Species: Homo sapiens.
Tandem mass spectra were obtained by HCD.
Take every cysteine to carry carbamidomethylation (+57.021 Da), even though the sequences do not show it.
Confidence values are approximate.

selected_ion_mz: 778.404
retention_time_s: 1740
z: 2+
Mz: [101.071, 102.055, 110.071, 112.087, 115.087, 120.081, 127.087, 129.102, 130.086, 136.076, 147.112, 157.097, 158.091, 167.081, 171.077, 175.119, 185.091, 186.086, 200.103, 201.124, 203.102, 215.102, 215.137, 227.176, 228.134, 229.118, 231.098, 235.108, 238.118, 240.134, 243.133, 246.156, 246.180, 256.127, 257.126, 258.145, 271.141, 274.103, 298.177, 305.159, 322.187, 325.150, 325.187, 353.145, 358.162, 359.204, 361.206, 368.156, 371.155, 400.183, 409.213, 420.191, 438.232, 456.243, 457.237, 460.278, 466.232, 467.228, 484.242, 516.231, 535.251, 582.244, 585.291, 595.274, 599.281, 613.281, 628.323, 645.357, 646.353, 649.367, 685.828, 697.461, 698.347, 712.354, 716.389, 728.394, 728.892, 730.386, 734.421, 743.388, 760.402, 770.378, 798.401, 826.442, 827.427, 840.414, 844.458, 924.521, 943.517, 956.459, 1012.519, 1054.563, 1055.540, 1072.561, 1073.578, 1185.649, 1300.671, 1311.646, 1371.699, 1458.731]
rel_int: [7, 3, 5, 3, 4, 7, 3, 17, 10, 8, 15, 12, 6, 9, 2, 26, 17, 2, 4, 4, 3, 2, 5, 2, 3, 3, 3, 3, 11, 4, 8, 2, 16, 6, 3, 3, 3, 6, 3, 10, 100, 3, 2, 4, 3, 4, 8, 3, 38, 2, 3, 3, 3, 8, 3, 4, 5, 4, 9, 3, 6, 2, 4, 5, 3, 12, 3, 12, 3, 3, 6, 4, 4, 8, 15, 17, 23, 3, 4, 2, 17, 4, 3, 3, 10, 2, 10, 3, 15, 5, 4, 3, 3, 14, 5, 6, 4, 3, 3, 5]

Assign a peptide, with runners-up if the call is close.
{"PSADLEVQAGQVDVK": 0.99}

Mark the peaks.
147.112 is y1; 246.180 is y2; 361.206 is y3; 460.278 is y4; 645.357 is y6; 716.389 is y7; 844.458 is y8; 943.517 is y9; 1072.561 is y10; 1185.649 is y11; 1300.671 is y12; 1371.699 is y13; 1458.731 is y14; 185.091 is b2; 256.127 is b3; 371.155 is b4; 484.242 is b5; 613.281 is b6; 712.354 is b7; 840.414 is b8; 129.102 is y1-H2O; 130.086 is y1-NH3; 628.323 is y6-NH3; 826.442 is y8-H2O; 827.427 is y8-NH3; 1054.563 is y10-H2O; 1055.540 is y10-NH3; 167.081 is b2-H2O; 238.118 is b3-H2O; 353.145 is b4-H2O; 466.232 is b5-H2O; 595.274 is b6-H2O; 157.097 is a2; 228.134 is a3; 456.243 is a5; 158.091 is internal-GQ-CO; 186.086 is internal-GQ; 200.103 is internal-QA; 201.124 is internal-DL-CO; 215.102 is internal-VD; 215.137 is internal-LE-CO; 229.118 is internal-DL; 243.133 is internal-LE; 274.103 is internal-SAD; 358.162 is internal-DLE; 400.183 is internal-GQVD; 101.071 is immonium Q; 102.055 is immonium E

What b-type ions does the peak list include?
b2, b3, b4, b5, b6, b7 and b8.

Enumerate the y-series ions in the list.
y1, y2, y3, y4, y6, y7, y8, y9, y10, y11, y12, y13 and y14.